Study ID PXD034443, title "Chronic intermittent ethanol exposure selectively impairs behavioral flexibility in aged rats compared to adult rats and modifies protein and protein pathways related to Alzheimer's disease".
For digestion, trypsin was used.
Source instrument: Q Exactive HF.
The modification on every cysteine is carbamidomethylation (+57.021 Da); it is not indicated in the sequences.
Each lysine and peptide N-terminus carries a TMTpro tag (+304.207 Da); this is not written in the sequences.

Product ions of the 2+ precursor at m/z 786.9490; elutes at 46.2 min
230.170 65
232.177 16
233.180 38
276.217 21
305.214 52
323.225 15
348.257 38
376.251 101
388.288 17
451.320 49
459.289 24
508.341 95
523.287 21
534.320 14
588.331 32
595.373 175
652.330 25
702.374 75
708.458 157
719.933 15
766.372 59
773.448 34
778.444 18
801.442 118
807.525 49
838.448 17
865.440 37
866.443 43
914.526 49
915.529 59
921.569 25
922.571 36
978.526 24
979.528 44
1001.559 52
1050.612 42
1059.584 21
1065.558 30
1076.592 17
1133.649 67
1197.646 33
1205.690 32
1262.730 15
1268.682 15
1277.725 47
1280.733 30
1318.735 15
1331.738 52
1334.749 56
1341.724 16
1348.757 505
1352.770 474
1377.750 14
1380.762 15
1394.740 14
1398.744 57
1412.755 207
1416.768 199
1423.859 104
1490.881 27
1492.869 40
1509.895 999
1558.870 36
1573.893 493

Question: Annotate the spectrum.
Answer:
451.320,y1
508.341,y2
595.373,y3
708.458,y4
807.525,y5
921.569,y6
1050.612,y7
1197.646,y8
376.251,b1
523.287,b2
652.330,b3
766.372,b4
865.440,b5
978.526,b6
1065.558,b7
1133.649,y8-CH4SO
459.289,b2-CH4SO
588.331,b3-CH4SO
702.374,b4-CH4SO
801.442,b5-CH4SO
914.526,b6-CH4SO
1001.559,b7-CH4SO
348.257,a1
305.214,whole tag

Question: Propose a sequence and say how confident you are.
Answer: AM(ox)ENVLSGK
How sure: 99%

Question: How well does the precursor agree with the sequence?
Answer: Using the theoretical m/z of 786.9492, one obtains an error of -0.2 ppm.